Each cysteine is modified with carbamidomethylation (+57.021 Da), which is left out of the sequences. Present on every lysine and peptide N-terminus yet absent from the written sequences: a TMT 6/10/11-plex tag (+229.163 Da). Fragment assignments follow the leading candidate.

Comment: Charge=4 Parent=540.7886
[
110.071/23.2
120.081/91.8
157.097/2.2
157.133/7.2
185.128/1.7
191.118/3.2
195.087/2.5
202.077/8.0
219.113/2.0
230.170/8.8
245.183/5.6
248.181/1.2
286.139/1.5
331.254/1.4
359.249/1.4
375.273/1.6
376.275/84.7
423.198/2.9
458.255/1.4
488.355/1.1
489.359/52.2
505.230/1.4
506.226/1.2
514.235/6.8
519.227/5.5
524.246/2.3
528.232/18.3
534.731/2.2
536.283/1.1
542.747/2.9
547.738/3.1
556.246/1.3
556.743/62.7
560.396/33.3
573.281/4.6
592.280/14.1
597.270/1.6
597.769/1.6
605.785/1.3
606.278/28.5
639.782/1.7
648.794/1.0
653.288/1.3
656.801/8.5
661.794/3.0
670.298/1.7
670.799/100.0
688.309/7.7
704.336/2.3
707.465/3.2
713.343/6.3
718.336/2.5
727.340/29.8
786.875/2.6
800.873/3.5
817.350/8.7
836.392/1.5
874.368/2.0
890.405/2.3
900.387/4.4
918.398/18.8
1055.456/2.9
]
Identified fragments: 376.275 = y1; 489.359 = y2; 245.183 = y2(2+); 560.396 = y3; 707.465 = y4; 458.255 = b2; 573.281 = b3; 688.309 = b4; 817.350 = b5; 918.398 = b6; 1055.456 = b7; 528.232 = b7(2+); 556.743 = b8(2+); 606.278 = b9(2+); 670.799 = b10(2+); 727.340 = b11(2+); 800.873 = b12(2+); 836.392 = b13(2+); 359.249 = y1-17; 670.298 = b4-18; 900.387 = b6-18; 519.227 = b7-18(2+); 547.738 = b8-18(2+); 597.270 = b9-18(2+); 597.769 = b9-17(2+); 661.794 = b10-18(2+); 718.336 = b11-18(2+); 890.405 = a6; 536.283 = precursor-18(4+); 157.097 = internal GV; 157.133 = internal AL-28; 185.128 = internal AL; 191.118 = internal FA-28; 195.087 = internal HG; 219.113 = internal FA; 286.139 = internal GVE; 423.198 = internal HGVE; 110.071 = Imm-H; 120.081 = Imm-F; 230.170 = intact tag
Putative IDs:
#1 NNDDETHGVELFALK: 0.99
Cleavages seen: 13 of 14; Measured neutral mass: 2159.125 Da; Stretches of unproven order: N1-N2

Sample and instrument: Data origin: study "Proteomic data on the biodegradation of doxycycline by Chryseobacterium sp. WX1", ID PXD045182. The sample was obtained from Chryseobacterium sp. P567. Sample conditions: strain: WX1; material: cells; time: 24 h; medium: doxycycline degradation medium. enzyme=trypsin. Instrument and fragmentation method: Orbitrap Exploris 480, HCD.